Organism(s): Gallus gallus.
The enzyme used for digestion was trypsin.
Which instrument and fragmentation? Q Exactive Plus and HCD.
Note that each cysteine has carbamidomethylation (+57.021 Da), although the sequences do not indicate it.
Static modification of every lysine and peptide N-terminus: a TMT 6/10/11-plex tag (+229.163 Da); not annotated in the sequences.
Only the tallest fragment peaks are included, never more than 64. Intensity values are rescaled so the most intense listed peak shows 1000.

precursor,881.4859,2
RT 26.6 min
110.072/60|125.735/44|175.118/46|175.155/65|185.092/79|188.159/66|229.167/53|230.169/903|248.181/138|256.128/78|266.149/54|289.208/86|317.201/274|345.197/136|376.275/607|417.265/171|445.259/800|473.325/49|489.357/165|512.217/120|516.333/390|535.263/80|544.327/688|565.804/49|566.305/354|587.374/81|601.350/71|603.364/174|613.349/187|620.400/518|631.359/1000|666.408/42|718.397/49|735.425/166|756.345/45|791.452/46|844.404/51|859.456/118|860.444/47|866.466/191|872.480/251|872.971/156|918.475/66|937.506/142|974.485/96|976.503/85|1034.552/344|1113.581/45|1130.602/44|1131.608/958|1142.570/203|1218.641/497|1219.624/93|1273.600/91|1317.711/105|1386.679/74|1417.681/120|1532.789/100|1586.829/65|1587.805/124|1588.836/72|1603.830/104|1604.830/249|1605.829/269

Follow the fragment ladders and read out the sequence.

At charge 2+, a precursor m/z of 881.4859 gives a neutral mass of 1760.957 Da.

Take water plus a proton (19.018) as the start and read the y series from the C-terminus:
y1 376.275: +357.257 = K(+229.16)
y2 489.357: +113.082 = L/I
y3 620.400: +131.043 = M
y4 735.425: +115.025 = D
y5 866.466: +131.041 = M
y6 937.506: +71.040 = A
y7 1034.552: +97.046 = P
y8 1131.608: +97.056 = P
y9 1218.641: +87.033 = S
y10 1317.711: +99.070 = V
Beyond the last y ion, up to the whole peptide (MH+): 444.25 = a gap that could be N + T, or Q + S, after taking off the terminal +229.16

Stepping through the b ions from the N-terminus, beginning from a proton (1.007):
b1 317.201: +316.194 = S with the terminal +229.16
b2 445.259: +128.058 = Q
b3 544.327: +99.068 = V
b4 631.359: +87.032 = S
b(n) 1142.570: +511.211 = an unresolved gap
b(n) 1273.600: +131.030 = M
b(n) 1386.679: +113.079 = L/I
MH+ less water exceeds the last b ion by 357.27, corresponding to K(+229.16)

The peptide matched here is SQVSPPAMDMLK; its mass is calculated as 1760.957 Da. Note that the steps do not separate L from I.

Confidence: confident, 99%
Peak labels: 376.275 is y1 | 489.357 is y2 | 620.400 is y3 | 735.425 is y4 | 866.466 is y5 | 937.506 is y6 | 1034.552 is y7 | 1131.608 is y8 | 566.305 is y8^2 | 1218.641 is y9 | 1317.711 is y10 | 317.201 is b1 | 445.259 is b2 | 544.327 is b3 | 631.359 is b4 | 1142.570 is b9 | 1273.600 is b10 | 1386.679 is b11 | 603.364 is y3-NH3 | 718.397 is y4-NH3 | 613.349 is b4-H2O | 289.208 is a1 | 417.265 is a2 | 516.333 is a3 | 872.480 is precursor-H2O^2 | 872.971 is precursor-NH3^2 | 185.092 is int(SP) | 266.149 is int(PPA) | 512.217 is int(PPAMD) | 230.169 is tag ion